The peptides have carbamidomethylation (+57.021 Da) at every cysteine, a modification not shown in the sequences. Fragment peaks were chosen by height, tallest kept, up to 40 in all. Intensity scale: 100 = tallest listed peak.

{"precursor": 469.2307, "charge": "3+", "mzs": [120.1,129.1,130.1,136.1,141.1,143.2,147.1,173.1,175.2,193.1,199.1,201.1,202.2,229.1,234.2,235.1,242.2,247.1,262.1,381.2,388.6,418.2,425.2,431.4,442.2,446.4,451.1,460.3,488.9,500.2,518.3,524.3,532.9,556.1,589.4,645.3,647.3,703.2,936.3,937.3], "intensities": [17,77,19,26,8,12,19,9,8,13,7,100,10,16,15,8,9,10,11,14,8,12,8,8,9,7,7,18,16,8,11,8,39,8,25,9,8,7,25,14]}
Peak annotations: 147.1: y1 +K, 234.2: y2 +S, 381.2: y3 +F, 518.3: y4 +H, 647.3: y5 +E, 388.6: y6²⁺ +E, 936.3: y7 +C, 532.9: y8²⁺ +K, 589.4: y9²⁺ +I, 229.1: b2 +DI, 129.1: y1-H2O, 500.2: y4-H2O, 201.1: a2, 120.1: immonium F, 937.3: y7 iso1
Suggested sequence: DIIKCEEHFSK (almost certain, 99%)
Mass error: -0.3 ppm | Backbone bonds with an ion: 9 of 10 | From protein: Eukaryotic translation initiation factor 2 subunit 1 (eIF2alpha, A0A509AJP9) | Protein positions: 101-111 | Stretches of unproven order: D1-I2

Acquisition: Sampled organism(s): Plasmodium berghei anka. MS2 resolution: low (0.5 m/z tolerance).